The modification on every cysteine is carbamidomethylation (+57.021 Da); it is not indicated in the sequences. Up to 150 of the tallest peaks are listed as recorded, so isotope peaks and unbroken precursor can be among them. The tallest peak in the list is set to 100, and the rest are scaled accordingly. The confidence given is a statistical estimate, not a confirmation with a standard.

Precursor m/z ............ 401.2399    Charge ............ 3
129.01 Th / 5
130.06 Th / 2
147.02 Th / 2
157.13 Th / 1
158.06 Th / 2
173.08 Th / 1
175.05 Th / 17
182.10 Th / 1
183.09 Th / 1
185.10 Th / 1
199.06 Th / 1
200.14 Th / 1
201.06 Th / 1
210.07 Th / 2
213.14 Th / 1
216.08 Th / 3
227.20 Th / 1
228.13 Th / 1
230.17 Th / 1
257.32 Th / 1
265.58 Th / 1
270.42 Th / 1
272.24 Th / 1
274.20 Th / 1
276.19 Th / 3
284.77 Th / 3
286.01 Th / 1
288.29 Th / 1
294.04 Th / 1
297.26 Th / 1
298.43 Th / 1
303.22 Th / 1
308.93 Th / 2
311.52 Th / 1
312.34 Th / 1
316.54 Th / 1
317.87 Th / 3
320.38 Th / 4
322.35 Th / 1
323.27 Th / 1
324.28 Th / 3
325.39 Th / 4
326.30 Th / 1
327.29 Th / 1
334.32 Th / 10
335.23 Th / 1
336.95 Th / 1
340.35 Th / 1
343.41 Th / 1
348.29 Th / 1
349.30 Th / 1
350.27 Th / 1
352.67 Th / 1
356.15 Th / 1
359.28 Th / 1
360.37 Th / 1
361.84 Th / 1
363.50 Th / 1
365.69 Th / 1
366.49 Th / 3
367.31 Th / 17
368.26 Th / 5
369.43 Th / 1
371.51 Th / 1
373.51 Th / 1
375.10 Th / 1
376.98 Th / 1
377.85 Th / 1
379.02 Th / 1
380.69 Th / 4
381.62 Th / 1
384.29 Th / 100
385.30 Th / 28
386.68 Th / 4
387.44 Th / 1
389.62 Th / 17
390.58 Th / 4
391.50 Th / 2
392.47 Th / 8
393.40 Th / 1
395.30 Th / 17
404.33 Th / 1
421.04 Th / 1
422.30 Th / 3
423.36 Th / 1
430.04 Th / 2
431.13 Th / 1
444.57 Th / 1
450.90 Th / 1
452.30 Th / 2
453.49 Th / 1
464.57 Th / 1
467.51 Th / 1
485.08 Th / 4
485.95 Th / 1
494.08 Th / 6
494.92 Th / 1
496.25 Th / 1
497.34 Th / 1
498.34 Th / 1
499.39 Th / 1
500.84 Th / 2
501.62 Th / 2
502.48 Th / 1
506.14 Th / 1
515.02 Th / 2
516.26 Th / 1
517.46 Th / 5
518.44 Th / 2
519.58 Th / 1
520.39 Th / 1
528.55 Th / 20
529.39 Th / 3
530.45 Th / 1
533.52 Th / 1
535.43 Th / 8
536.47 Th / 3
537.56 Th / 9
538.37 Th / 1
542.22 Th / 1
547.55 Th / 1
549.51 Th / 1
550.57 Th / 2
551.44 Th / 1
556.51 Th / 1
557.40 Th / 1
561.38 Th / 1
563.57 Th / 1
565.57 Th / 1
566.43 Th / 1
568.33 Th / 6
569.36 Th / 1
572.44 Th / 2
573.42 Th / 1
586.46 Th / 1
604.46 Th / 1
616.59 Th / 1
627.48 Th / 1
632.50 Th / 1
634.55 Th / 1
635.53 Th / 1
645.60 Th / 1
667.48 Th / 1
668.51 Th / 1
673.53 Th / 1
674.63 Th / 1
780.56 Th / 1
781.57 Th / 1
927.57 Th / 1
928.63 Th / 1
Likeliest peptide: TNKSHVIFKK, probability 0.99
Modifications: none
Elemental formula: C55H92N16O14
Calculated monoisotopic mass: 1200.6979 Da
Precursor mass error: -0.0 ppm
Cleavages seen: 5 of 9
Taxon: Mus musculus
Observed mass: 1200.698 Da
Matched peaks: 422.30 -> y3, 535.43 -> y4, 317.87 -> y5++, 494.08 -> y8++, 216.08 -> b2, 568.33 -> b5, 284.77 -> b5++, 334.32 -> b6++, 528.55 -> b9++, 395.30 -> p-H2O+++, 423.36 -> y3 isotope, 536.47 -> y4 isotope, 569.36 -> b5 isotope

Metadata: The analysed material came from Mus musculus. For digestion, trypsin was used. For these measurements the instrument was LTQ Orbitrap Velos. Expect fragment mass errors of up to 0.5 m/z.